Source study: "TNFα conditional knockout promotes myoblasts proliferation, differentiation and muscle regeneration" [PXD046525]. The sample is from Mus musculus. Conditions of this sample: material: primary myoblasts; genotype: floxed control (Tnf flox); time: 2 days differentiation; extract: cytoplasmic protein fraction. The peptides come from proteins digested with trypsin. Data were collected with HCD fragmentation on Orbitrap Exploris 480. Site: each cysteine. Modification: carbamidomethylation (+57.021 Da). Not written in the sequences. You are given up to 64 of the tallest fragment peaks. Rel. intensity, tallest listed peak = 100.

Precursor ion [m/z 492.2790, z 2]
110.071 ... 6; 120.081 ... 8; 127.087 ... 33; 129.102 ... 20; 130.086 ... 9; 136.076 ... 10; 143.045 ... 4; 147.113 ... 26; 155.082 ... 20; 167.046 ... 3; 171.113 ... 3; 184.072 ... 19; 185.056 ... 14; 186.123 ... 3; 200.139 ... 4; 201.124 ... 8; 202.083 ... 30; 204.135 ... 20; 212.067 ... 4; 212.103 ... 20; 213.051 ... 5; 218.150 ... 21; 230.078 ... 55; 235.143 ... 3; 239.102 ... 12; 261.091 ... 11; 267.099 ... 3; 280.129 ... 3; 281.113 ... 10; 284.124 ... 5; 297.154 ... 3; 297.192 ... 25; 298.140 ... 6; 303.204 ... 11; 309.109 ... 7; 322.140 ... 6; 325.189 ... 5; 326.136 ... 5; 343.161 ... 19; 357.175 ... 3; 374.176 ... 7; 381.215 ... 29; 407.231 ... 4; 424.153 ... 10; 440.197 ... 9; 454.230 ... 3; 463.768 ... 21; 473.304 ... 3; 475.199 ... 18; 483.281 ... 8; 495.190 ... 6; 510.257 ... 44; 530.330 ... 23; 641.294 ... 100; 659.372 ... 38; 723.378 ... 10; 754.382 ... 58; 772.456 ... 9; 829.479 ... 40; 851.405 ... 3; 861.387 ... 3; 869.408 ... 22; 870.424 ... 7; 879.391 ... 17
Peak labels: 147.113 is y1 +K, 204.135 is y2 +G, 303.204 is y3 +V, 473.304 is y5 +GI, 530.330 is y6 +G, 659.372 is y7 +E, 772.456 is y8 +L, 829.479 is y9 +G, 463.768 is y10(2+) +P, 155.082 is b2 +GP, 212.103 is b3 +G, 325.189 is b4 +L, 454.230 is b5 +E, 129.102 is y1-H2O, 130.086 is y1-NH3, 186.123 is y2-H2O, 127.087 is a2, 297.192 is a4, 357.175 is int GLEG
Putative peptide: GPGLEGGIVGK - 50% or GPGLEGGLVGK - 50%
The I/L forms fit the peaks equally well.
Measured neutral mass: 982.543 Da